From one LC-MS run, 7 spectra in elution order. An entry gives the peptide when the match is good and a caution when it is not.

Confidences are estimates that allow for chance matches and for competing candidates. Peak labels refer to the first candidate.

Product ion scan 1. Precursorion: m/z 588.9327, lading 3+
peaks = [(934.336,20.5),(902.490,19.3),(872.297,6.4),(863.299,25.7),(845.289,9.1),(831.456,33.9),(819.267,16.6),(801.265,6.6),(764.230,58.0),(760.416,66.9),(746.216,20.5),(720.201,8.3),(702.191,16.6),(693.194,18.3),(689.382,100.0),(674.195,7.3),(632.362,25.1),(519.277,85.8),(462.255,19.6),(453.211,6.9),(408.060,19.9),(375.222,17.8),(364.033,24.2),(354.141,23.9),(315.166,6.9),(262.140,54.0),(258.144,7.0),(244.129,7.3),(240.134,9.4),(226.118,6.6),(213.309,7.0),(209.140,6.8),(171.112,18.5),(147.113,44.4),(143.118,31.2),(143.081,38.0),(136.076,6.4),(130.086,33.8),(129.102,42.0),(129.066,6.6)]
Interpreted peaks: nothing assigned
Top hit: unidentified
Neutral mass: 1763.776 Da

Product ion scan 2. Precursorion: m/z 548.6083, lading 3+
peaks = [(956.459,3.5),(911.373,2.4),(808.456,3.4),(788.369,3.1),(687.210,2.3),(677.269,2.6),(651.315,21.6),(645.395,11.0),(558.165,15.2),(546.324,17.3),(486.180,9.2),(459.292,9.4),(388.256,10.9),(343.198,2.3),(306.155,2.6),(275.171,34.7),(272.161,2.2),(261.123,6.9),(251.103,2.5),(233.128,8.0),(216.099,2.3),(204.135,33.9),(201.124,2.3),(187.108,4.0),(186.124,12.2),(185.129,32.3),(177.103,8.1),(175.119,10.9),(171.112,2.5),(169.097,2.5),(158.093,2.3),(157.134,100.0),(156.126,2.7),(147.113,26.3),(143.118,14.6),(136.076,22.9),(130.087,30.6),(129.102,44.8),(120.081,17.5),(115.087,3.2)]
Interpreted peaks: nothing assigned
Top hit: not identified
Neutral mass: 1642.803 Da

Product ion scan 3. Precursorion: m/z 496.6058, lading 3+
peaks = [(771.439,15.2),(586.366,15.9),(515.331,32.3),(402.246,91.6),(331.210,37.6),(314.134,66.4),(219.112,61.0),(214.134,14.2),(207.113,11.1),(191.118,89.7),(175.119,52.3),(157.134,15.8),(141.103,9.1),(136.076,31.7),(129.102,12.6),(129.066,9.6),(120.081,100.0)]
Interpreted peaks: nothing assigned
Top hit: not identified
Neutral mass: 1486.796 Da

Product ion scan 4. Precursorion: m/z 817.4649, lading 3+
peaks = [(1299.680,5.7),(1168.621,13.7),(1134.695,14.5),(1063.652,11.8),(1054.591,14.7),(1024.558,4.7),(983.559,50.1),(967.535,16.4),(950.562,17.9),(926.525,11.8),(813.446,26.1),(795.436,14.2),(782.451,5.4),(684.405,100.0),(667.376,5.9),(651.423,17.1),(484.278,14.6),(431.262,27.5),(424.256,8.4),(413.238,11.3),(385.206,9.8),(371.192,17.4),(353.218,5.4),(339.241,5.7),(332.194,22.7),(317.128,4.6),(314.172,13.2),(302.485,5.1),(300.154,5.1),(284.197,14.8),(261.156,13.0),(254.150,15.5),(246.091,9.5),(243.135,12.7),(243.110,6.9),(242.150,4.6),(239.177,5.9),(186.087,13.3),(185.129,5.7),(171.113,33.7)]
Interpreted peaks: nothing assigned
Top hit: no confident match
Neutral mass: 2449.373 Da

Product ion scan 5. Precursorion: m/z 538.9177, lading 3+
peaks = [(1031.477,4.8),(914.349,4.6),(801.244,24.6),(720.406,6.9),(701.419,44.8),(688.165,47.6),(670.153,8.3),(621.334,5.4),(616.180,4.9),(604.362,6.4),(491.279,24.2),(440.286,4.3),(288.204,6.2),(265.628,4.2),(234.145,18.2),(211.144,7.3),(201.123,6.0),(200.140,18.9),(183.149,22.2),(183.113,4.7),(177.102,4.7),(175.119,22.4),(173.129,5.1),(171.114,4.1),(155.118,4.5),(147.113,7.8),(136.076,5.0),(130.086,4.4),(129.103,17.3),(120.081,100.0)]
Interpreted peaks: nothing assigned
Top hit: unknown
Neutral mass: 1613.731 Da

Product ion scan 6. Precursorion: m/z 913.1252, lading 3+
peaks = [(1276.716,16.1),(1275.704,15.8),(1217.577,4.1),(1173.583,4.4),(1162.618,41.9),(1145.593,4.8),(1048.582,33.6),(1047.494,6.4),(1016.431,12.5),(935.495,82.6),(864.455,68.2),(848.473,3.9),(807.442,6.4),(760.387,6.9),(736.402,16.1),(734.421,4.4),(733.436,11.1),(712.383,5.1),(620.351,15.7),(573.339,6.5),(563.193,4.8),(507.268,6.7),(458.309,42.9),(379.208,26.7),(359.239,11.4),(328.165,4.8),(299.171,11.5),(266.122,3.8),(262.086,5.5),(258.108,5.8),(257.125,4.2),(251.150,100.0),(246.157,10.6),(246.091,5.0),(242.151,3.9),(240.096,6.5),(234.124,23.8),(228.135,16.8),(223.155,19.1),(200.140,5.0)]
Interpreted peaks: nothing assigned
Top hit: no peptide assigned
Neutral mass: 2736.354 Da

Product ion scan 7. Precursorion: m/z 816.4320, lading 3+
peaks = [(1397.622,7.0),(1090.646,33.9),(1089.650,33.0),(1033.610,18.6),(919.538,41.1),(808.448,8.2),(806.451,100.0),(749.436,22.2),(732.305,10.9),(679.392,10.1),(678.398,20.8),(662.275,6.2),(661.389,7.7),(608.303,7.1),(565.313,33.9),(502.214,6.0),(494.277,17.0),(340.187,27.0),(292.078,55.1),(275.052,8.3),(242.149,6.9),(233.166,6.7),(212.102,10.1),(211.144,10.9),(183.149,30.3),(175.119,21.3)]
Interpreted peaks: nothing assigned
Top hit: no confident match
Neutral mass: 2446.274 Da

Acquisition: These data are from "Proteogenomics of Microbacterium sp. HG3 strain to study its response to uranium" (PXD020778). The analysed material came from Microbacterium sp. Sample details: strain: HG3. Proteolytic enzyme: trypsin. Mass spectrometer used: Q Exactive HF.